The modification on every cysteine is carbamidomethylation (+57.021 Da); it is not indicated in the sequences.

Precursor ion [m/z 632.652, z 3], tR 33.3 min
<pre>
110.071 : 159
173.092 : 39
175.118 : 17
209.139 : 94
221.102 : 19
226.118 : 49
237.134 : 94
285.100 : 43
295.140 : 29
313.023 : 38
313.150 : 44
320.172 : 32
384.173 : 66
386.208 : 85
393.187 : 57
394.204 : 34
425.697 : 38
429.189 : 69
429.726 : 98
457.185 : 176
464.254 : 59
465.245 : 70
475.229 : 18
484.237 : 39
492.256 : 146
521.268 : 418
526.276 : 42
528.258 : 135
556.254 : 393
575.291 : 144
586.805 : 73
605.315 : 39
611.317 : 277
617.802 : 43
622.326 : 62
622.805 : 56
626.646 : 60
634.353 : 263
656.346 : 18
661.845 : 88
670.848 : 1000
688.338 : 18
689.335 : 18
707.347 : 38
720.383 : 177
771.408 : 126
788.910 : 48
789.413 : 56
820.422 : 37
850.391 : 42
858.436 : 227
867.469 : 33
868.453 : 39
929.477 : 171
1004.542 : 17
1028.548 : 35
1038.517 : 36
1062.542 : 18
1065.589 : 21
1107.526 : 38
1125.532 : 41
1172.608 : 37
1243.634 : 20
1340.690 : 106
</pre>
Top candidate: TAM(ox)HVPAGSVASHLGTTSR (0.99)
Modifications: oxidation on M3; Chemical formula: C78H130N26O27S; Bond coverage: 14 of 18; Observed mass: 1894.934 Da
Fragment matches:
| m/z | ion |
|---|---|
| 670.848 | y14++ |
| 521.268 | y5 |
| 556.254 | b5 |
| 611.317 | parent-CH4SO+++ |
| 634.353 | y6 |
| 858.436 | y8 |
| 720.383 | y15++ |
| 457.185 | b4 |
| 929.477 | y9 |
| 110.071 | imm. H |
| 492.256 | b5-CH4SO |
| 575.291 | y17+++ |
| 528.258 | a5 |
| 771.408 | y7 |
| 1340.690 | y14 |
| 429.726 | y8++ |
| 237.134 | int HV |
| 209.139 | int HV-CO |
| 661.845 | y14-H2O++ |
| 386.208 | y7++ |
| 586.805 | y12++ |
| 465.245 | y9++ |
| 429.189 | a4 |
| 622.326 | y13++ |
| 626.646 | parent-H2O+++ |
| 464.254 | y4 |
| 393.187 | b4-CH4SO |
| 789.413 | y16++ iso1 |
| 622.805 | b13-H2O++ |
| 226.118 | int PAG |
| 788.910 | y16++ |
| 313.150 | int PAGS |
| 285.100 | int M(ox)H |
| 526.276 | y16+++ |
| 850.391 | b9-H2O |
| 1125.532 | b12 |
| 484.237 | b10++ |
| 173.092 | b2 |
| 425.697 | b9-H2O++ |
| 1107.526 | b12-H2O |
| 1172.608 | y12 |
| 1038.517 | b11 |
| 1028.548 | y10 |
| 1243.634 | y13 |
| 475.229 | b10-H2O++ |
| 688.338 | b14++ |
| 175.118 | y1 |

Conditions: Organism(s): Homo sapiens. Peptides were fragmented with HCD.